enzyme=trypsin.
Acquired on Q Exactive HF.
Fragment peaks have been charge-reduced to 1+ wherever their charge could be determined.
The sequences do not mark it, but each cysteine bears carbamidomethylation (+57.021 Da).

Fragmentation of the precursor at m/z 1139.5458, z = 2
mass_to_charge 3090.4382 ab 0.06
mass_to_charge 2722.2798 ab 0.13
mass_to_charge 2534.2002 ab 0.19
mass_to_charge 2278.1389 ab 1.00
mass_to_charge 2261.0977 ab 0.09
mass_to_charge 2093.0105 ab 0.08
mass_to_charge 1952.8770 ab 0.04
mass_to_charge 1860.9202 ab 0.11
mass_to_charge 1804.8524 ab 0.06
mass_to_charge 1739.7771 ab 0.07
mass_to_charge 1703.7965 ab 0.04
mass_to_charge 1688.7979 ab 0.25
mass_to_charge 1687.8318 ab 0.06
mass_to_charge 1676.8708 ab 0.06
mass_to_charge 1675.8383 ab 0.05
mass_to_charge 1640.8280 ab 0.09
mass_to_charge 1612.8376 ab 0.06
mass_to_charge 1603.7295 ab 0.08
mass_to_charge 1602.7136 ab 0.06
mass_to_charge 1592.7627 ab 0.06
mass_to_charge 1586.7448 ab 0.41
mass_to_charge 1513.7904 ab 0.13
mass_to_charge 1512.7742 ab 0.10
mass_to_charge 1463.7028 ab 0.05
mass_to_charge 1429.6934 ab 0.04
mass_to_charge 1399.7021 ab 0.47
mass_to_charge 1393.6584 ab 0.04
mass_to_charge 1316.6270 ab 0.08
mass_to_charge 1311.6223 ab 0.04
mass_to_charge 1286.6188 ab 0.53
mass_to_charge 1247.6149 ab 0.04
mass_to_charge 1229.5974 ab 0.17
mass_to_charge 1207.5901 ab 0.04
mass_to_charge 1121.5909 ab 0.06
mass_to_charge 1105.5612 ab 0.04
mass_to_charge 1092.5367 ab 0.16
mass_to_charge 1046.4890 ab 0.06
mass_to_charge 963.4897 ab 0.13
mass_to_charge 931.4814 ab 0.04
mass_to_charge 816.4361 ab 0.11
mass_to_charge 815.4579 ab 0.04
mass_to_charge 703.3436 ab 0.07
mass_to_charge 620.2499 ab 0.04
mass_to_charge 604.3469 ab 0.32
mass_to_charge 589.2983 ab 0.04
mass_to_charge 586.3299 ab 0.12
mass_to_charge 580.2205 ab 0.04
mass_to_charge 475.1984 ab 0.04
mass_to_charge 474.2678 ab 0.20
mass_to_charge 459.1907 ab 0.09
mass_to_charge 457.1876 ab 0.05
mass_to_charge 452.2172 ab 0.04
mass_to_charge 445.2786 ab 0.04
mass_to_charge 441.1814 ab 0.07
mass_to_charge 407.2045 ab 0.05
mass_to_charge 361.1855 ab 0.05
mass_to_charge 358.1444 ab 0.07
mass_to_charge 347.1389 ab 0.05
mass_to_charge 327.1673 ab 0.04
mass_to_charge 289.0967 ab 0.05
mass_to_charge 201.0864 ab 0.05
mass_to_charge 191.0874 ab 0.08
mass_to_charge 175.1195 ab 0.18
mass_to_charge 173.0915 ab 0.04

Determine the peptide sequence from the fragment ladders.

Precursor (2+) at m/z 1139.5458: neutral mass 2277.077 Da.

Beginning at water plus a proton (19.018), read the y ions from the C-terminus:
y1 175.1195: +156.1017 = R
y ion 361.1855: +186.0660 = possibly W, or A + D, or E + G
y ion 474.2678: +113.0823 = L/I
y ion 589.2983: +115.0305 = D
y ion 703.3436: +114.0453 = N
y ion 816.4361: +113.0925 = L/I
y ion 963.4897: +147.0536 = F
y ion 1092.5367: +129.0470 = E
y ion 1229.5974: +137.0607 = H
y ion 1286.6188: +57.0214 = G
y ion 1399.7021: +113.0833 = L/I
y ion 1512.7742: +113.0721 = L/I
y ion 1640.8280: +128.0538 = Q
y ion 1860.9202: +220.0922 = possibly G + Y
The gap from the last y ion to the whole peptide (MH+) is 417.16, which corresponds to an unread stretch

b series, reading in from the N-terminus, initial value a proton (1.007):
b ion 347.1389: +346.1316 = an unread stretch
b ion 475.1984: +128.0595 = possibly Q, or A + G
b ion 1804.8524: +1329.6540 = an unread stretch

Between the cleavages of b 347.1389 and y 1860.9202, by the precursor mass: 71.03 = A
Between the cleavages of b 475.1984 and y 1860.9202, by the precursor mass: 57.03 = G
Between the cleavages of b 475.1984 and y 1640.8280, by the precursor mass: 163.07 = Y

Partial sequence: [346.1316]AGYQLLGHEFLNDL[186.0660]R. Mass does not tell L from I, so L stands for either.

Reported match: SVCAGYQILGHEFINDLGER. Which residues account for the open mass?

346.1316: SVC(cam), 346.131 by calculation
186.0660: GE, 186.064 by calculation
Whole peptide: calculated 2277.085 Da, measured 2277.077.

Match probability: 99%
Fragment ions: 175.1195 y1, 361.1855 y3, 474.2678 y4, 589.2983 y5, 703.3436 y6, 816.4361 y7, 963.4897 y8, 1092.5367 y9, 1229.5974 y10, 1286.6188 y11, 1399.7021 y12, 1512.7742 y13, 1640.8280 y14, 1860.9202 y16, 1046.4890 y18^2, 347.1389 b3, 475.1984 b5, 1804.8524 b16, 457.1876 b5-18, 620.2499 b6-18, 289.0967 CAG internal, 1513.7904 y13 13C